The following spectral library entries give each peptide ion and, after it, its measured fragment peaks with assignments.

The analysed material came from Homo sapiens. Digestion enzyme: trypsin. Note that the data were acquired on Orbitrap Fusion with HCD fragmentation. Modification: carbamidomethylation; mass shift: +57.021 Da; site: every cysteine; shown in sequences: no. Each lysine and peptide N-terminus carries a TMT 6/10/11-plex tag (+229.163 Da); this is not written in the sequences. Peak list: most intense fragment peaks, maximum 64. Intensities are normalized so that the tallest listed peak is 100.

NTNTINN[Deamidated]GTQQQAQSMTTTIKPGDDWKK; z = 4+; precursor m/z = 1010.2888
> Mz: 138.055 abundance: 19
> Mz: 226.257 abundance: 33
> Mz: 226.289 abundance: 21
> Mz: 230.114 abundance: 11 annotation: TQ internal
> Mz: 230.170 abundance: 80 annotation: intact tag
> Mz: 239.113 abundance: 12
> Mz: 240.098 abundance: 19
> Mz: 248.180 abundance: 26
> Mz: 257.125 abundance: 18 annotation: QQ internal
> Mz: 269.123 abundance: 9
> Mz: 328.159 abundance: 9 annotation: QQA internal
> Mz: 344.213 abundance: 18 annotation: b1
> Mz: 368.152 abundance: 9
> Mz: 376.276 abundance: 20 annotation: y1
> Mz: 460.309 abundance: 19 annotation: y3++
> Mz: 517.826 abundance: 17 annotation: y4++
> Mz: 559.303 abundance: 27 annotation: b3
> Mz: 642.333 abundance: 9 annotation: b4-H2O
> Mz: 652.374 abundance: 11 annotation: y7++
> Mz: 652.874 abundance: 16 annotation: y7++ M+1
> Mz: 660.351 abundance: 71 annotation: b4
> Mz: 708.854 abundance: 10
> Mz: 745.438 abundance: 20 annotation: a5
> Mz: 755.416 abundance: 11 annotation: b5-H2O
> Mz: 766.103 abundance: 10
> Mz: 772.882 abundance: 10
> Mz: 773.433 abundance: 73 annotation: b5
> Mz: 803.116 abundance: 9
> Mz: 830.999 abundance: 22 annotation: y8++
> Mz: 887.478 abundance: 72 annotation: b6
> Mz: 900.468 abundance: 9
> Mz: 905.517 abundance: 10
> Mz: 911.833 abundance: 9
> Mz: 919.616 abundance: 37 annotation: y3
> Mz: 920.608 abundance: 10
> Mz: 938.061 abundance: 13 annotation: y10++
> Mz: 938.559 abundance: 17 annotation: y10++ M+1
> Mz: 985.479 abundance: 10 annotation: b7-NH3
> Mz: 988.584 abundance: 24 annotation: y11++
> Mz: 992.582 abundance: 9
> Mz: 1002.508 abundance: 44 annotation: b7
> Mz: 1034.645 abundance: 32 annotation: y4
> Mz: 1035.625 abundance: 14
> Mz: 1039.115 abundance: 24 annotation: y12++
> Mz: 1059.528 abundance: 23 annotation: b8
> Mz: 1104.630 abundance: 18 annotation: y13++
> Mz: 1120.609 abundance: 11
> Mz: 1132.564 abundance: 11
> Mz: 1142.564 abundance: 8 annotation: b9-H2O
> Mz: 1147.633 abundance: 12
> Mz: 1148.147 abundance: 55 annotation: y14++
> Mz: 1148.634 abundance: 42
> Mz: 1160.569 abundance: 27 annotation: b9
> Mz: 1203.665 abundance: 25 annotation: y15-NH3++
> Mz: 1212.187 abundance: 15 annotation: y15++
> Mz: 1212.673 abundance: 24
> Mz: 1247.703 abundance: 25 annotation: y16++
> Mz: 1248.197 abundance: 44 annotation: y16++ M+1
> Mz: 1288.635 abundance: 24 annotation: b10
> Mz: 1302.704 abundance: 12 annotation: y17-H2O++
> Mz: 1303.737 abundance: 100 annotation: y7
> Mz: 1312.225 abundance: 12
> Mz: 1544.734 abundance: 9 annotation: b12
> Mz: 1660.986 abundance: 15 annotation: y8
Certainty: 99%

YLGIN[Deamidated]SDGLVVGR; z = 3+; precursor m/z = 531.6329
> Mz: 120.080 abundance: 19
> Mz: 133.042 abundance: 5
> Mz: 136.075 abundance: 9 annotation: imm Y
> Mz: 143.118 abundance: 11 annotation: LG-CO internal
> Mz: 157.061 abundance: 9
> Mz: 158.092 abundance: 8 annotation: y1-NH3
> Mz: 171.113 abundance: 7 annotation: LG internal
> Mz: 171.149 abundance: 8 annotation: VV-CO internal
> Mz: 172.107 abundance: 6
> Mz: 175.071 abundance: 10 annotation: N[Deamidated]S-CO internal
> Mz: 175.118 abundance: 32 annotation: y1
> Mz: 185.056 abundance: 7 annotation: N[Deamidated]S-H2O internal
> Mz: 197.128 abundance: 3
> Mz: 199.144 abundance: 5 annotation: VV internal
> Mz: 203.066 abundance: 7 annotation: N[Deamidated]S internal
> Mz: 215.114 abundance: 11 annotation: y2-NH3
> Mz: 226.270 abundance: 15
> Mz: 229.119 abundance: 4 annotation: IN[Deamidated] internal
> Mz: 230.169 abundance: 43 annotation: intact tag
> Mz: 232.140 abundance: 18 annotation: y2
> Mz: 248.180 abundance: 4
> Mz: 270.179 abundance: 5 annotation: GLV internal
> Mz: 286.139 abundance: 9 annotation: GIN[Deamidated] internal
> Mz: 300.082 abundance: 10
> Mz: 305.089 abundance: 6
> Mz: 314.179 abundance: 8 annotation: y3-NH3
> Mz: 331.208 abundance: 35 annotation: y3
> Mz: 343.253 abundance: 6
> Mz: 365.237 abundance: 14 annotation: a1
> Mz: 375.114 abundance: 4 annotation: N[Deamidated]SDG internal
> Mz: 376.275 abundance: 22
> Mz: 393.231 abundance: 29 annotation: b1
> Mz: 430.276 abundance: 50 annotation: y4
> Mz: 478.317 abundance: 5 annotation: a2
> Mz: 488.266 abundance: 15
> Mz: 489.257 abundance: 4
> Mz: 490.323 abundance: 4
> Mz: 506.316 abundance: 30 annotation: b2
> Mz: 523.342 abundance: 6
> Mz: 543.361 abundance: 10 annotation: y5
> Mz: 562.337 abundance: 6
> Mz: 563.337 abundance: 100 annotation: b3
> Mz: 573.355 abundance: 4
> Mz: 588.316 abundance: 4
> Mz: 600.382 abundance: 37 annotation: y6
> Mz: 601.355 abundance: 10
> Mz: 602.340 abundance: 7
> Mz: 610.376 abundance: 6
> Mz: 617.321 abundance: 4
> Mz: 628.362 abundance: 18
> Mz: 648.428 abundance: 10 annotation: a4
> Mz: 676.419 abundance: 24 annotation: b4
> Mz: 715.409 abundance: 20 annotation: y7
> Mz: 730.410 abundance: 4
> Mz: 738.437 abundance: 6
> Mz: 741.446 abundance: 11
> Mz: 784.440 abundance: 4
> Mz: 791.447 abundance: 9 annotation: b5
> Mz: 802.441 abundance: 9 annotation: y8
> Mz: 899.441 abundance: 4
> Mz: 917.470 abundance: 13 annotation: y9
> Mz: 993.510 abundance: 5 annotation: b7
> Mz: 1050.523 abundance: 7 annotation: b8
> Mz: 1051.555 abundance: 5
Certainty: 99%